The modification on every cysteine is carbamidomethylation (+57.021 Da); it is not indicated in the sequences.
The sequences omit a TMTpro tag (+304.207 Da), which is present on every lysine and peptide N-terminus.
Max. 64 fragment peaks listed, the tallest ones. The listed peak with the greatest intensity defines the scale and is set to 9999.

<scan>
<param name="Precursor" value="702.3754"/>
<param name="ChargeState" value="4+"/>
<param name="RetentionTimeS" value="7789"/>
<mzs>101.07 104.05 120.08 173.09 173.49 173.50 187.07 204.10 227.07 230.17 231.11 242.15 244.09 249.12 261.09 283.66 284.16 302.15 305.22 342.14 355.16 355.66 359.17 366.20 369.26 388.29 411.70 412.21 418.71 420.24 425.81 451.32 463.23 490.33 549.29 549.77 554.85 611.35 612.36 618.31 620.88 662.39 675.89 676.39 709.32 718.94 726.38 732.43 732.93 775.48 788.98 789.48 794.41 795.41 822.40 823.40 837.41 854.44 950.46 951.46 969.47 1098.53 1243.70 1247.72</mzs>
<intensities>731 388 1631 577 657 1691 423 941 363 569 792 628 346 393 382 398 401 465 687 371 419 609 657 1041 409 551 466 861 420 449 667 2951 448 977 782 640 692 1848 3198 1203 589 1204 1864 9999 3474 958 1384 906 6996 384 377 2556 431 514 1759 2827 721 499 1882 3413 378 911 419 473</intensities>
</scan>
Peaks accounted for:
451.32,y1 +K
611.35,y2 +C
726.38,y3 +N[+0.9840]
854.44,y4 +Q
969.47,y5 +D
369.26,b1++ +K
425.81,b2++ +L
490.33,b3++ +E
554.85,b4++ +E
612.36,b5++ +D
676.39,b6++ +Q
732.93,b7++ +I
789.48,b8++ +I
837.41,y4-NH3
951.46,y5-H2O
242.15,int(QI)
244.09,int(DQ)
261.09,int(ME)
101.07,imm(Q)
104.05,imm(M)
305.22,tag ion
Likeliest peptide: KLEEDQIIMEDQN[+0.9840]CK
ID confidence: near certain, 99%
Chemical formula: C101[13C]21H203N23[15N]6O40S2; Calculated monoisotopic mass: 2805.4710 Da; Intensity explained: 52%; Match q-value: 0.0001; Taxon: Mus musculus; Neutral mass: 2805.472 Da; Order taken from the database: M9-E10

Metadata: Species of origin: Mus musculus. Proteins were digested with trypsin. The instrument was Orbitrap Fusion, and the fragmentation method was HCD.